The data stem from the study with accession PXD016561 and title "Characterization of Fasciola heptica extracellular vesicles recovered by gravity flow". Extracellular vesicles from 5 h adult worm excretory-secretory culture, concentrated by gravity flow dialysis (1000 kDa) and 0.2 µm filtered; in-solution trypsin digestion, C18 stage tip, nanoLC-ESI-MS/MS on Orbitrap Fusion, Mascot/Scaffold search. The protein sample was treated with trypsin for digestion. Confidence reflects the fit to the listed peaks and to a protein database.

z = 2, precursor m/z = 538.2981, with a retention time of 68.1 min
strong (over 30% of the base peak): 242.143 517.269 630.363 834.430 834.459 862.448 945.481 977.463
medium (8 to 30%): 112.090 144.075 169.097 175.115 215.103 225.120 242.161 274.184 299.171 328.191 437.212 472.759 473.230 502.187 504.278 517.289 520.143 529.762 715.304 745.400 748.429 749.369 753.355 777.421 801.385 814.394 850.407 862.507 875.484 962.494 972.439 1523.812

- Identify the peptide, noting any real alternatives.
  IQGFIGEVGR - 0.99

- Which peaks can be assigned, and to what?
  834.459 y8; 517.269 y5; 630.363 y6; 945.481 y9-NH3; 777.421 y7; 962.494 y9; 472.759 y9-H2O++; 299.171 b3; 225.120 b2-NH3; 745.400 b7

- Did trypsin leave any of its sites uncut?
  Zero missed sites.